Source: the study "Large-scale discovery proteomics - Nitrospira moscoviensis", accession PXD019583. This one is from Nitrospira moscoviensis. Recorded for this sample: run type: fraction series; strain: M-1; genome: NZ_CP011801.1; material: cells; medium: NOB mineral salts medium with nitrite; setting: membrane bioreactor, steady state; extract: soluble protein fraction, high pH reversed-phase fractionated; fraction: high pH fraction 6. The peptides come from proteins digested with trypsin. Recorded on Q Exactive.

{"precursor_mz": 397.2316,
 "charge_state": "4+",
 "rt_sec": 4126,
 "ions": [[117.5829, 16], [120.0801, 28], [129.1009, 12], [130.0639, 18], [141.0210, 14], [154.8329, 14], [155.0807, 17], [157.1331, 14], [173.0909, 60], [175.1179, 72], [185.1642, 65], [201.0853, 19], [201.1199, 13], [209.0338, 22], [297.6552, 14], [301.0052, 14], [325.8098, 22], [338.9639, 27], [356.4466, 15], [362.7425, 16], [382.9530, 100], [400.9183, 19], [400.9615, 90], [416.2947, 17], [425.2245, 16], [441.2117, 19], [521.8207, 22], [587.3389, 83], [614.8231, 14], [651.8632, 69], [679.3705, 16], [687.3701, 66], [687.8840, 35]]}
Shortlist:
#1 VIAEMIRDELLKR	99%
Molecular formula: C69H124N20O20S; Calculated monoisotopic mass: 1584.9021 Da; Precursor mass error: -3.1 ppm; Cleavages seen: 6 of 12; Protein: Novel STAND NTPase 5 domain-containing protein (NITMOv2_0746, A0A0K2G995); Organism: Nitrospira moscoviensis
Peak labels:
587.3389: y9++
175.1179: y1
651.8632: y10++
687.3701: y11++
185.1642: a2
521.8207: y8++
416.2947: y3